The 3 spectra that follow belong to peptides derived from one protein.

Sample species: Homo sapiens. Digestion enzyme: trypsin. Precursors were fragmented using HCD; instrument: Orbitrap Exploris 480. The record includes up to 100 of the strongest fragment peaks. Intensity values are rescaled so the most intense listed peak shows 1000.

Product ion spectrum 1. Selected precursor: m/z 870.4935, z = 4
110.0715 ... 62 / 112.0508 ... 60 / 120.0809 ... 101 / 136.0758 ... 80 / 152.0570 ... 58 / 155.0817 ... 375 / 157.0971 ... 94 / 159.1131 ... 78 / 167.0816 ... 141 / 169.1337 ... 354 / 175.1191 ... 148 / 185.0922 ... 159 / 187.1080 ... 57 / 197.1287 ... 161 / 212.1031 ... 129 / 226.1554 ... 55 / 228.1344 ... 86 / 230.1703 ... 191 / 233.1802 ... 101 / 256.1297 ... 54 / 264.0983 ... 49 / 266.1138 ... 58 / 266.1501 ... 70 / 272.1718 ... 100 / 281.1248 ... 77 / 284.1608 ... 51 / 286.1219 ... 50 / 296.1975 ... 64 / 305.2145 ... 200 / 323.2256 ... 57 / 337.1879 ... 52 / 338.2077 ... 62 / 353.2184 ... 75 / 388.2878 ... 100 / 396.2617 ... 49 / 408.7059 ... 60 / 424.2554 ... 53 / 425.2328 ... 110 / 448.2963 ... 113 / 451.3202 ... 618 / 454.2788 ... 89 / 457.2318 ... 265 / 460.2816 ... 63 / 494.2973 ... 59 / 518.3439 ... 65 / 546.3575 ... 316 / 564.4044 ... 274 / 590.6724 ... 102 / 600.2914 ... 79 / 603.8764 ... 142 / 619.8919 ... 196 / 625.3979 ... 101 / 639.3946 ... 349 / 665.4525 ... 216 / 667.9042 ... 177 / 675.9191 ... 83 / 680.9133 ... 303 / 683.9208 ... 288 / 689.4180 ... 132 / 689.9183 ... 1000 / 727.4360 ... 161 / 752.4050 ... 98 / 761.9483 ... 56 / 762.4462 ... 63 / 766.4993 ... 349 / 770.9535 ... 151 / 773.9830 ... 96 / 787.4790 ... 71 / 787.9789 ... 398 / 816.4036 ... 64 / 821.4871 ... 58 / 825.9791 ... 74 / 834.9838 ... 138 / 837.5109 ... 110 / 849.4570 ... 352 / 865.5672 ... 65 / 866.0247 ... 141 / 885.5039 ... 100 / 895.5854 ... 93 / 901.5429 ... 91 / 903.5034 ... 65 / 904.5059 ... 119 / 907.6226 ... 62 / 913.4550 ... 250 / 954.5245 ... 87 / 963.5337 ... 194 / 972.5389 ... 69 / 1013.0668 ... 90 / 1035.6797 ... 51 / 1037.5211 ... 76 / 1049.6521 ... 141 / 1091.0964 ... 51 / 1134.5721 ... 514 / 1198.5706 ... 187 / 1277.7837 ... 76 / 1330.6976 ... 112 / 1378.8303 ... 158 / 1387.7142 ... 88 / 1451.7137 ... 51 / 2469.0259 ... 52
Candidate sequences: {"(tmtpro)-GK(tmtpro)TPVFQSSQTSSVSSVNPSVTTIK(tmtpro)": 0.99}
Annotated peaks:
- 451.3202: y1
- 564.4044: y2
- 665.4525: y3
- 766.4993: y4
- 865.5672: y5
- 1049.6521: y7
- 895.5854: b3
- 448.2963: b3++
- 546.3575: b5++
- 619.8919: b6++
- 683.9208: b7++
- 727.4360: b8++
- 770.9535: b9++
- 834.9838: b10++
- 885.5039: b11++
- 972.5389: b13++
- 761.9483: b9-H2O++
- 762.4462: b9-NH3++
- 825.9791: b10-H2O++
- 963.5337: b13-H2O++
- 1013.0668: b14-H2O++
- 266.1501: int. PSV-H2O
- 284.1608: int. PSV
- 120.0809: imm(F)
- 305.2145: whole tag

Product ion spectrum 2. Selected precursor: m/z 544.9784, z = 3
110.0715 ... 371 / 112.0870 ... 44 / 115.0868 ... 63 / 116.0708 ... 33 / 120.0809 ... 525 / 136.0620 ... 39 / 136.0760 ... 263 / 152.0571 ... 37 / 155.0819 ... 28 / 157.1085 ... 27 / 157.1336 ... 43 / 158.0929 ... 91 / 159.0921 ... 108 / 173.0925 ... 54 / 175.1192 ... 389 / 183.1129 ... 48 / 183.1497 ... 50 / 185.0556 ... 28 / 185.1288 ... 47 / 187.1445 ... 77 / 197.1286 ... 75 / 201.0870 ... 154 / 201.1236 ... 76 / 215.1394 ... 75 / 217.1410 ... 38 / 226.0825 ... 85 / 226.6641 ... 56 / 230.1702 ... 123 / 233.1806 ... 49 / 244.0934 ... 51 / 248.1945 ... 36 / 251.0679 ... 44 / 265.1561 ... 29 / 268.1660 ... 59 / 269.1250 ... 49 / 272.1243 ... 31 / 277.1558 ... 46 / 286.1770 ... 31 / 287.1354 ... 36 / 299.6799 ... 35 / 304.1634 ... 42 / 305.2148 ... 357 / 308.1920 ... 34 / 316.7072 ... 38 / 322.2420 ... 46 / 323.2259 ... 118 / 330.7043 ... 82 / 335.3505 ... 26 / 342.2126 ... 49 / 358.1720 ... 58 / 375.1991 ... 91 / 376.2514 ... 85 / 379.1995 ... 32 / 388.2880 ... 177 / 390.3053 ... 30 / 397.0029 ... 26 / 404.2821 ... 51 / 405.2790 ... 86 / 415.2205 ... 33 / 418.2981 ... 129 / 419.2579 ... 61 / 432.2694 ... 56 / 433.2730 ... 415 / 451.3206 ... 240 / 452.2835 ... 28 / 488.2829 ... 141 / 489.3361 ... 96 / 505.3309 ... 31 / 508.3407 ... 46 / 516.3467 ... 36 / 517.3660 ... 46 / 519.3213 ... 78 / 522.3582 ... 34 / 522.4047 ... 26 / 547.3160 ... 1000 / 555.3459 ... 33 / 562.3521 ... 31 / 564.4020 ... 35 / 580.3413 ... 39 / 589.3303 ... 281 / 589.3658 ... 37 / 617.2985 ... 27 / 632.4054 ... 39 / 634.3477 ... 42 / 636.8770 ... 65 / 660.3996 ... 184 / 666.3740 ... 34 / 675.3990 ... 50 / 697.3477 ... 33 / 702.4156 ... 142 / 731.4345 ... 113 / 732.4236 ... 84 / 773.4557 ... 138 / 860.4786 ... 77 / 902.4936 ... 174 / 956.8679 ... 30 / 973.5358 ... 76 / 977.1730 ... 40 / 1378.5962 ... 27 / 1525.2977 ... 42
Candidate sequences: {"(tmtpro)-QNLAEAITLAER": 0.99}
Annotated peaks:
- 175.1192: y1
- 304.1634: y2
- 375.1991: y3
- 488.2829: y4
- 589.3303: y5
- 702.4156: y6
- 773.4557: y7
- 902.4936: y8
- 973.5358: y9
- 433.2730: b1
- 547.3160: b2
- 660.3996: b3
- 731.4345: b4
- 860.4786: b5
- 157.1085: y1-H2O
- 158.0929: y1-NH3
- 287.1354: y2-NH3
- 358.1720: y3-NH3
- 405.2790: a1
- 519.3213: a2
- 632.4054: a3
- 268.1660: int. AIT-H2O
- 272.1243: int. AEA
- 286.1770: int. AIT
- 415.2205: int. EAIT
- 112.0870: imm(R-NH3)
- 305.2148: whole tag

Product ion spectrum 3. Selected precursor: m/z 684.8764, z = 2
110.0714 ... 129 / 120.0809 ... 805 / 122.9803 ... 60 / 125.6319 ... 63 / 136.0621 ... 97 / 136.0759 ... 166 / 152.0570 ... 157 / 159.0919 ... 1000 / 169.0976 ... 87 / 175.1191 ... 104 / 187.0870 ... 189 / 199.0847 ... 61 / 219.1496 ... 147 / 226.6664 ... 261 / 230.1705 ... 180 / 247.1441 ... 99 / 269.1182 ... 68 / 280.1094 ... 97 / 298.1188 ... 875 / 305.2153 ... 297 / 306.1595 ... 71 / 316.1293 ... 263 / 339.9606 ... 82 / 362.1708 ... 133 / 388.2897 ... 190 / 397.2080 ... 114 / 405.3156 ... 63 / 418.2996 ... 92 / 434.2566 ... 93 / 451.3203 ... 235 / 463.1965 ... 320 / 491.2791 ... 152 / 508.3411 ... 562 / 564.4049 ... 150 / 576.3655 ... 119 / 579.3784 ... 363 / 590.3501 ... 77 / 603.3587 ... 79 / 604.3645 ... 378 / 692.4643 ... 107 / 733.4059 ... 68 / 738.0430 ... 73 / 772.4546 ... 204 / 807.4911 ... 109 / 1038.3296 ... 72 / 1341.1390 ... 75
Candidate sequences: {"(ac)-SWFVDLAGK(tmtpro)": 0.99}
Annotated peaks:
- 451.3203: y1
- 508.3411: y2
- 579.3784: y3
- 692.4643: y4
- 807.4911: y5
- 316.1293: b2
- 463.1965: b3
- 298.1188: b2-H2O
- 219.1496: int. FV-CO
- 247.1441: int. FV
- 362.1708: int. FVD
- 120.0809: imm(F)
- 159.0919: imm(W)
- 305.2153: whole tag

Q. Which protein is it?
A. Golgin subfamily A member 5 (GOLGA5, Q8TBA6).

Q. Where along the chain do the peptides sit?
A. SWFVDLAGK (2-10), GKTPVFQSSQTSSVSSVNPSVTTIK (145-169), QNLAEAITLAER (387-398).

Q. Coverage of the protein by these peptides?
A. 6% coverage, from 46 of 731 residues.